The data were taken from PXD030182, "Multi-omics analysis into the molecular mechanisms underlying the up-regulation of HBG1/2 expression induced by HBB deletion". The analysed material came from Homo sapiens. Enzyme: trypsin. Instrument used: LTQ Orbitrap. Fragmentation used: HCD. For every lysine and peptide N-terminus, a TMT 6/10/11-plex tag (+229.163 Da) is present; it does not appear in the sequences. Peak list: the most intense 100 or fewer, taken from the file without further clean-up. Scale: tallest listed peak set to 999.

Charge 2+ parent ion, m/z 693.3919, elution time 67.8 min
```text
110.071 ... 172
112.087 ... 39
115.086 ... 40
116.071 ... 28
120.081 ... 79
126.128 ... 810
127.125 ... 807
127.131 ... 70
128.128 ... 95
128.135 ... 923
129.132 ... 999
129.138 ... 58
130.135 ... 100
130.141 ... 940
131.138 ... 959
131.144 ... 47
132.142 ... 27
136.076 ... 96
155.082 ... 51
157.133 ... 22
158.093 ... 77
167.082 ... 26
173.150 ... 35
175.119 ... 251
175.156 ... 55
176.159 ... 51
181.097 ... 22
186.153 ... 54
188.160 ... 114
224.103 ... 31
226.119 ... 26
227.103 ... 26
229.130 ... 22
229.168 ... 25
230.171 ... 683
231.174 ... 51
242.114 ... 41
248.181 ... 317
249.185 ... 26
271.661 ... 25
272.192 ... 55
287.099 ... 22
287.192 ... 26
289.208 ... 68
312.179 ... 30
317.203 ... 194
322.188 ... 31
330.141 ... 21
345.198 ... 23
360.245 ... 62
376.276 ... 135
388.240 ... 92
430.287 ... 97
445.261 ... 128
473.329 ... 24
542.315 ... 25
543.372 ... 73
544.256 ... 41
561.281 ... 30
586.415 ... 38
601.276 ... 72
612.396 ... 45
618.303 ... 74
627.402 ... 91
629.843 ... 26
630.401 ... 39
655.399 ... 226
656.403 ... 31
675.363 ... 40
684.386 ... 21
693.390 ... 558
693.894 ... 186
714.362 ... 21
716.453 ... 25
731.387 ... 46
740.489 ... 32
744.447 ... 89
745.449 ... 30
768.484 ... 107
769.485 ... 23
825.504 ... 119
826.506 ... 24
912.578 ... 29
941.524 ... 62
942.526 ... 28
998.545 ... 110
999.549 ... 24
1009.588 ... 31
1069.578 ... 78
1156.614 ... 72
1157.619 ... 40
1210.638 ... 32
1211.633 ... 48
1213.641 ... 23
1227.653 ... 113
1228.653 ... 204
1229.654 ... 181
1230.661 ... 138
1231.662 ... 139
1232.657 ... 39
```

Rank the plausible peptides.
SAGPLLGPSMAR
Match probability: 99%

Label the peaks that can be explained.
y1 at 175.12 | y5 at 561.28 | y6 at 618.30 | y7 at 731.39 | y9 at 941.52 | y10 at 998.55 | y11 at 1069.58 | b1 at 317.20 | b2 at 388.24 | b3 at 445.26 | b4 at 542.32 | b5 at 655.40 | b6 at 768.48 | b7 at 825.50 | b9 at 1009.59 | y1-NH3 at 158.09 | y2-NH3 at 229.13 | y5-NH3 at 544.26 | y6-NH3 at 601.28 | y7-NH3 at 714.36 | a1 at 289.21 | a2 at 360.25 | a5 at 627.40 | a6 at 740.49 | prec-H2O++ at 684.39 | prec++ at 693.39 | internal GPS-H2O at 224.10 | internal AGP at 226.12 | internal GPS at 242.11 | imm R-NH3 at 112.09 | cleaved tag at 230.17 | reporter at 126.13 | reporter at 127.13 | reporter at 127.13 | reporter at 128.13 | reporter at 128.14 | reporter at 129.13 | reporter at 129.14 | reporter at 130.14 | reporter at 130.14 | reporter at 131.14 | reporter at 131.14 | reporter M+1 at 132.14 | cleaved tag M+1 at 231.17 | b5 M+1 at 656.40 | prec++ M+1 at 693.89 | b6 M+1 at 769.49 | b7 M+1 at 826.51 | y9 M+1 at 942.53 | y10 M+1 at 999.55

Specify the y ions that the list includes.
y1, y5, y6, y7, y9, y10 and y11.